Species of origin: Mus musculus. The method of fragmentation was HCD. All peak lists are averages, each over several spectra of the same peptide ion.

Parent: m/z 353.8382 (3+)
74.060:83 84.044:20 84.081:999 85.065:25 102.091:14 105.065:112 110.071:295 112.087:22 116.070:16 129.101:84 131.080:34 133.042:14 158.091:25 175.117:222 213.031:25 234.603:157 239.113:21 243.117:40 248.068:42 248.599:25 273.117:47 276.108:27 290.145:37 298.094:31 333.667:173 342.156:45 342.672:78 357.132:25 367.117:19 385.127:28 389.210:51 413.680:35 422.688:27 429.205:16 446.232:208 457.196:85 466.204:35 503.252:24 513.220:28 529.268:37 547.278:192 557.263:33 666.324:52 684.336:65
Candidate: KSC[Carbamidomethyl]HTGVDR - very strong
PTMs: carbamidomethylation on C3
Chemical formula: C41H70N16O15S
Theoretical neutral mass: 1058.4927 Da
Share of listed intensity explained: 81%
Backbone bonds with an ion: 8 of 8
Protein's organism: Mus musculus
Residues the ladder does not order: none
Annotation: imm. T = 74.060; imm. K-NH3 = 84.081; imm. H = 110.071; imm. R-NH3 = 112.087; imm. C(cam) = 133.042; y1-NH3 = 158.091; y1 = 175.117; HT internal = 239.113; SC[Carbamidomethyl] internal = 248.068; b4-NH3++ = 248.599; y2-NH3 = 273.117; y2 = 290.145; C[Carbamidomethyl]H internal = 298.094; y6-H2O++ = 333.667; y6++ = 342.672; SC[Carbamidomethyl]H-H2O internal = 367.117; SC[Carbamidomethyl]H internal = 385.127; y3 = 389.210; y7-H2O++ = 413.680; y7++ = 422.688; y4-NH3 = 429.205; y4 = 446.232; y8-H2O++ = 457.196; y8++ = 466.204; b4 = 513.220; y5-H2O = 529.268; y5 = 547.278; y6-H2O = 666.324; y6 = 684.336